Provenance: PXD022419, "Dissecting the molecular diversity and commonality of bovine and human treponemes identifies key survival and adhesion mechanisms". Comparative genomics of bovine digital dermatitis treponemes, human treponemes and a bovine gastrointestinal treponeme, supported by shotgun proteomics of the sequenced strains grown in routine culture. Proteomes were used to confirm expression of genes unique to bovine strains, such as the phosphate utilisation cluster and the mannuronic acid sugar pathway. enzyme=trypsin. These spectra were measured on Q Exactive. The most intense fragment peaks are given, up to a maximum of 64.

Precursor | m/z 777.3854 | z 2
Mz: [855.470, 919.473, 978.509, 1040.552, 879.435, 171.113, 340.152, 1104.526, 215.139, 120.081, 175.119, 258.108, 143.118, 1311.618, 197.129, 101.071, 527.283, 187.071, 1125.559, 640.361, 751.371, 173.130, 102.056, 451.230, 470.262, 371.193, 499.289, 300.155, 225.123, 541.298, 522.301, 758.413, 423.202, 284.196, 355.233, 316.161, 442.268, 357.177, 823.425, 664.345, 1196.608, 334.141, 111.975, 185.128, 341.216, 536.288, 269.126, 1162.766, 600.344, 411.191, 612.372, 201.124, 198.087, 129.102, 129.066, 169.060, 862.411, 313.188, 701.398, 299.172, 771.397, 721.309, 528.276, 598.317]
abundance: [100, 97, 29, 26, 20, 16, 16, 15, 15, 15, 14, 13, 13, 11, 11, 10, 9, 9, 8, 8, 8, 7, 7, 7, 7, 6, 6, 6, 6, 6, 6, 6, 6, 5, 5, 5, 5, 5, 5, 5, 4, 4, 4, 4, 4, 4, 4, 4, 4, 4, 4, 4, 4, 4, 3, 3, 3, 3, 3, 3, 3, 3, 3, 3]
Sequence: EIDAFVQNDFSLR
Match probability: 0.99
Mods: none
Elemental formula: C69H104N18O23
Theoretical neutral mass: 1552.7522 Da
Precursor error: +2.6 ppm
Intensity explained: 27%
Bonds covered: 8 of 12
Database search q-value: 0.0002
Protein: ABC-2 type transporter transmembrane domain-containing protein (TPE_0789, S5ZT38)
Protein positions: 87-99
Observed mass: 1552.756 Da
Residues the ladder does not order: E1-I2, N8-D9, F10-L12
Explained peaks:
* 101.071 = imm. Q
* 102.056 = a1
* 120.081 = imm. F
* 175.119 = y1
* 215.139 = a2
* 225.123 = b2-H2O
* 334.141 = internal-DAF
* 340.152 = b3-H2O
* 411.191 = b4-H2O
* 522.301 = y4
* 751.371 = y6
* 862.411 = y7-NH3
* 879.435 = y7
* 978.509 = y8
* 1125.559 = y9
* 1196.608 = y10
* 1311.618 = y11
Likely co-fragmented peptide: IGEAVGIIAAQSIGQPGTQLTM(+15.99)R, charge 3, m/z 776.42; its peaks: b2 171.113, b3 300.155, b4 371.193, y3 423.202, b5 470.262, b6 527.283, y4 536.288, y5 664.345